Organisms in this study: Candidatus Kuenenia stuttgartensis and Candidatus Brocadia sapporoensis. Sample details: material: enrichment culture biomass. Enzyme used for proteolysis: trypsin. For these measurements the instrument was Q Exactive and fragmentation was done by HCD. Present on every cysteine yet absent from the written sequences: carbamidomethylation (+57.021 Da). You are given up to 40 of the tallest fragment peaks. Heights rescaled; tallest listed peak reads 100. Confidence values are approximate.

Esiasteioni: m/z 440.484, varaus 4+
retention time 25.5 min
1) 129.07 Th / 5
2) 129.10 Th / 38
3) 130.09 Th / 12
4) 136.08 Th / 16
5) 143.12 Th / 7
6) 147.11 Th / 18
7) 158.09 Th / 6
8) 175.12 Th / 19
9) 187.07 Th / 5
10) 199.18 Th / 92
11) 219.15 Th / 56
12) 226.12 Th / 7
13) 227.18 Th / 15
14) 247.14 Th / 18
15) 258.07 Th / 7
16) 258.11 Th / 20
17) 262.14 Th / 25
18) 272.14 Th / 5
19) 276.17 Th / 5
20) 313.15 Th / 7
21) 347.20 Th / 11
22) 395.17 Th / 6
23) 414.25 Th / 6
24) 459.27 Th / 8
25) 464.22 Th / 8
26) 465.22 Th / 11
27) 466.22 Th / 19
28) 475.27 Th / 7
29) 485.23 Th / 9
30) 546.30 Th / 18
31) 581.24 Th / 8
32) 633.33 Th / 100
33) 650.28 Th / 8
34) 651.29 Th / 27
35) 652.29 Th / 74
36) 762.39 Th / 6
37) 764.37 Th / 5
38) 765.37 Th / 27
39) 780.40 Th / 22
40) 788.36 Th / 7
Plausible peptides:
* KPGDSVSNKELEQATR (90%)
Mods: none | Molecular formula: C72H123N23O28 | Calculated monoisotopic mass: 1757.8908 Da | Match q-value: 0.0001 | Neutral mass: 1757.907 Da | Order taken from the database: K1-S5, V6-E12
Ion assignments: y1 = 175.12, y2 = 276.17, y3 = 347.20, y4 = 475.27, b5 = 485.23, y1-NH3 = 158.09